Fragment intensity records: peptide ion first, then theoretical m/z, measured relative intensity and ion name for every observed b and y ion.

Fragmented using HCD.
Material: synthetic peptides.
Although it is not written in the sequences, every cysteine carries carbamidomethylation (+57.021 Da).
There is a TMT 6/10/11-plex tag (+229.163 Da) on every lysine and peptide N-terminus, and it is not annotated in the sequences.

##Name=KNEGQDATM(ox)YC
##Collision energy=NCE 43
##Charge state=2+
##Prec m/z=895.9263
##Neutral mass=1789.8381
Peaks
pic 179.048 intensité 28 (y1+)
pic 342.112 intensité 15 (y2+)
pic 489.147 intensité 1 (y3+)
pic 508.300 intensité 9 (b5++)
pic 565.814 intensité 100 (b6++)
pic 587.428 intensité 8 (b1+)
pic 601.333 intensité 27 (b7++)
pic 651.856 intensité 13 (b8++)
pic 701.471 intensité 5 (b2+)
pic 830.514 intensité 4 (b3+)
pic 887.535 intensité 3 (b4+)
pic 1015.594 intensité 3 (b5+)
pic 1130.621 intensité 14 (b6+)
pic 1201.658 intensité 3 (b7+)
pic 1302.705 intensité 1 (b8+)

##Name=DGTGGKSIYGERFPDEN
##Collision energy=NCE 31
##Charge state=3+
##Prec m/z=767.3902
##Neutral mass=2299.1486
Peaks
pic 133.061 intensité 12 (y1+)
pic 345.197 intensité 100 (b1+)
pic 402.219 intensité 12 (b2+)
pic 474.183 intensité 50 (y4+)
pic 487.787 intensité 44 (b6++)
pic 503.266 intensité 12 (b3+)
pic 531.303 intensité 50 (b7++)
pic 587.845 intensité 94 (b8++)
pic 621.251 intensité 19 (y5+)
pic 669.377 intensité 69 (b9++)
pic 697.888 intensité 25 (b10++)
pic 777.353 intensité 31 (y6+)
pic 840.459 intensité 19 (b12++)
pic 899.452 intensité 12 (y14++)
pic 913.994 intensité 6 (b13++)
pic 963.417 intensité 19 (y8+)
pic 978.487 intensité 75 (y16++)
pic 1020.034 intensité 6 (b15++)
pic 1126.480 intensité 19 (y9+)
pic 1326.596 intensité 6 (y11+)

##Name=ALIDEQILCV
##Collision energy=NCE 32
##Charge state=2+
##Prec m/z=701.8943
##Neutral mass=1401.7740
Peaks
pic 278.117 intensité 64 (y2+)
pic 301.207 intensité 3 (b1+)
pic 391.201 intensité 9 (y3+)
pic 414.291 intensité 11 (b2+)
pic 527.375 intensité 23 (b3+)
pic 642.402 intensité 32 (b4+)
pic 771.445 intensité 19 (b5+)
pic 899.504 intensité 100 (b6+)
pic 1012.588 intensité 45 (b7+)
pic 1125.672 intensité 23 (b8+)

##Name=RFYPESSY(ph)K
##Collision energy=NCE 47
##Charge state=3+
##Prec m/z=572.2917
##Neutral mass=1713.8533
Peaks
pic 193.639 intensité 100 (b1++)
pic 267.173 intensité 26 (b2++)
pic 348.705 intensité 23 (b3++)
pic 353.672 intensité 11 (y3++)
pic 376.276 intensité 90 (y1+)
pic 386.271 intensité 53 (b1+)
pic 397.232 intensité 27 (b4++)
pic 461.753 intensité 32 (b5++)
pic 505.269 intensité 9 (b6++)
pic 533.340 intensité 15 (b2+)
pic 548.785 intensité 5 (b7++)
pic 619.305 intensité 25 (y2+)
pic 670.300 intensité 2 (b8++)
pic 696.403 intensité 15 (b3+)
pic 706.337 intensité 17 (y3+)
pic 793.369 intensité 18 (y4+)
pic 922.498 intensité 8 (b5+)
pic 1009.530 intensité 2 (b6+)
pic 1019.465 intensité 4 (y6+)
pic 1096.562 intensité 2 (b7+)

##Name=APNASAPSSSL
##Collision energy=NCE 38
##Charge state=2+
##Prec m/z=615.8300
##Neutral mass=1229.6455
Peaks
pic 132.102 intensité 9 (y1+)
pic 219.134 intensité 22 (y2+)
pic 301.207 intensité 32 (b1+)
pic 306.166 intensité 5 (y3+)
pic 393.198 intensité 3 (y4+)
pic 398.260 intensité 1 (b2+)
pic 490.251 intensité 35 (y5+)
pic 512.303 intensité 13 (b3+)
pic 561.288 intensité 2 (y6+)
pic 583.340 intensité 23 (b4+)
pic 670.372 intensité 69 (b5+)
pic 741.409 intensité 100 (b6+)
pic 838.462 intensité 1 (b7+)
pic 925.494 intensité 7 (b8+)
pic 1012.526 intensité 2 (b9+)